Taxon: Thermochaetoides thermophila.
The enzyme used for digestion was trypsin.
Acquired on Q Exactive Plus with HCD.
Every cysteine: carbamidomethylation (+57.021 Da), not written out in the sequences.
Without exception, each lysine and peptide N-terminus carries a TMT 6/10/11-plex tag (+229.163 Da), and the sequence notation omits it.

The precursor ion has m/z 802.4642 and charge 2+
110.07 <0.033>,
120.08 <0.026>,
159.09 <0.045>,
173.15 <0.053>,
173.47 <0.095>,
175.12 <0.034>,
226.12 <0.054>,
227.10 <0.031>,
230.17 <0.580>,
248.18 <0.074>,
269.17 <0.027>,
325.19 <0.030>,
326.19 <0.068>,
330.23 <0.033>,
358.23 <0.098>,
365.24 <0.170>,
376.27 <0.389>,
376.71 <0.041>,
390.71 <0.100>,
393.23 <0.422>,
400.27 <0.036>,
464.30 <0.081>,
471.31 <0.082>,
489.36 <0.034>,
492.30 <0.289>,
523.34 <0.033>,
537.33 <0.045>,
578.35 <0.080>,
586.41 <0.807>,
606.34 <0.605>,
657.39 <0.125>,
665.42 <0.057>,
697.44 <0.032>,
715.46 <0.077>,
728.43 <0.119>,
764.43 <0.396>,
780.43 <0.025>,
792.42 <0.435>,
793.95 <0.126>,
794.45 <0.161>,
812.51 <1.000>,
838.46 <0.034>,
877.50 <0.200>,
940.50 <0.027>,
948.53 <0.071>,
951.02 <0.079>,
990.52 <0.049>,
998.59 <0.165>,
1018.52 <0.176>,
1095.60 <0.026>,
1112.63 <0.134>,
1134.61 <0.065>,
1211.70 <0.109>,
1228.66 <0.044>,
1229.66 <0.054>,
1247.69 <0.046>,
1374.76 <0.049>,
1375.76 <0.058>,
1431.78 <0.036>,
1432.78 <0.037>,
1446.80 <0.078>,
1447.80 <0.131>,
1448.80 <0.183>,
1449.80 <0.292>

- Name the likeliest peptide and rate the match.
  YVNWPEPLK
P(correct): 0.99

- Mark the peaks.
  159.09 is immonium W, 227.10 is internal-PE, 230.17 is intact tag, 358.23 is y4++, 365.24 is a1, 376.27 is y1, 393.23 is b1, 464.30 is a2, 489.36 is y2, 492.30 is b2, 578.35 is a3, 586.41 is y3, 606.34 is b3, 697.44 is y4-H2O, 715.46 is y4, 764.43 is a4, 792.42 is b4, 793.95 is precursor-NH3++, 794.45 is precursor-NH3++ 13C, 812.51 is y5, 990.52 is a6, 998.59 is y6, 1018.52 is b6, 1095.60 is y7-NH3, 1112.63 is y7, 1211.70 is y8, 1228.66 is b8, 1229.66 is b8 13C

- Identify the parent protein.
  Beta-mannosidase B (CTHT_0073870, G0SHY9, Chaetomium thermophilum), residues 774 to 782.

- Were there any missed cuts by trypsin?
  Zero.

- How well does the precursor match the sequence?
  The calculated value is m/z 802.4661, and the resulting error is -2.3 ppm.

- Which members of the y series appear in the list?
  y1, y2, y3, y4, y5, y6, y7 and y8.